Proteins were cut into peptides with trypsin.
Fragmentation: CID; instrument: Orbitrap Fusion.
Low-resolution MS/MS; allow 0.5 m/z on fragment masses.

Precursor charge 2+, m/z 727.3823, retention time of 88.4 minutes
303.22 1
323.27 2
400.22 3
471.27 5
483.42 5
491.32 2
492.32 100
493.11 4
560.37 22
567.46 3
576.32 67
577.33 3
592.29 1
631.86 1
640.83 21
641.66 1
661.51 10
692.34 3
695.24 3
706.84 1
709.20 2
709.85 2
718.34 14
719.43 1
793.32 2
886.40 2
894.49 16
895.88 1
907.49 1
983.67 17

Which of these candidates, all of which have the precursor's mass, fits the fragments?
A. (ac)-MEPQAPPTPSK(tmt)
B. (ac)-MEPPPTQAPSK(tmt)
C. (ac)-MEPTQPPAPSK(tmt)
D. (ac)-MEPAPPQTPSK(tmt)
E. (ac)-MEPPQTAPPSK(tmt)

D fits best. In terms of matched b and y ions, the counts are 8 for A, 8 for B, 7 for C, 12 for D and 6 for E.

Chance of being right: 99%
Peak labels: 492.32 y(7)^2+; 576.32 y(9)^2+; 560.37 y(3); 640.83 y(10)^2+; 983.67 y(7); 894.49 b(8); 718.34 precursor-H2O^2+; 661.51 y(4); 483.42 y(7)-H2O^2+; 471.27 b(4); 400.22 b(3); 567.46 y(9)-H2O^2+; 793.32 b(7)